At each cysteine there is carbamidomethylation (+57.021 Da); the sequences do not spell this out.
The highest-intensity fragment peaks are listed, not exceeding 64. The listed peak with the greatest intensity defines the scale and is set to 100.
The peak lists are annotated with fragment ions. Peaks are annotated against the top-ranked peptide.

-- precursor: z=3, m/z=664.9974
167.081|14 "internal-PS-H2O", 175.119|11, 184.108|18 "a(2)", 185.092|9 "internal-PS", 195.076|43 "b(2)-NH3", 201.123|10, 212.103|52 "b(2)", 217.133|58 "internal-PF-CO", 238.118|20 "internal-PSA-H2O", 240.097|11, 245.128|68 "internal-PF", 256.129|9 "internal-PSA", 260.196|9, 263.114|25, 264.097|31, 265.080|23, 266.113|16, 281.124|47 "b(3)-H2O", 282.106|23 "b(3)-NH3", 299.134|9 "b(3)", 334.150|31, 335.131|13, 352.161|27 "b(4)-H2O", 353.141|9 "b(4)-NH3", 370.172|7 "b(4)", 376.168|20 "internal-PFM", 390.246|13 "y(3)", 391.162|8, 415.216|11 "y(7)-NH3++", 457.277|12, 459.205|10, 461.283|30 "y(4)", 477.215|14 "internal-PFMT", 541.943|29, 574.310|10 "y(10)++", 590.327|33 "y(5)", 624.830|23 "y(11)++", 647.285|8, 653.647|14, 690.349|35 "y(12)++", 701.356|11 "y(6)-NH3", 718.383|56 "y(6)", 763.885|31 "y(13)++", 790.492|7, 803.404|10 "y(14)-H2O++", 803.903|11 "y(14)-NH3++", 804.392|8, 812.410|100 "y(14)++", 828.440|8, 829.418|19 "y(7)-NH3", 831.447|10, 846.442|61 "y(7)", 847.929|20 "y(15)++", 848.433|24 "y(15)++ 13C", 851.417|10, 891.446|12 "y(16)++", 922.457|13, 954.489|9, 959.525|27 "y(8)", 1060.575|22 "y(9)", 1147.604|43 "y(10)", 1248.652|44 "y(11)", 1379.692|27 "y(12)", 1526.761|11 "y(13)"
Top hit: NPSAPFMTSTLQQEASRK (99%)
Modifications: none
Elemental formula: C84H137N25O29S
Monoisotopic mass: 1991.9735 Da
Intensity explained: 78%
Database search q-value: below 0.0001
Protein: DNA topoisomerase 1 (topA, Q5LNX4)
Measured neutral mass: 1991.970 Da
Order not shown by the fragments: N1-P2, S16-K18

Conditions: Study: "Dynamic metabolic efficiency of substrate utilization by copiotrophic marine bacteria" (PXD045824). Species in the dataset: Alteromonas macleodii and Ruegeria pomeroyi DSS-3. Sample details: strain: DSS-3; material: cells; medium: acetate. Digestion protease: trypsin. Analysis was carried out on Orbitrap Fusion.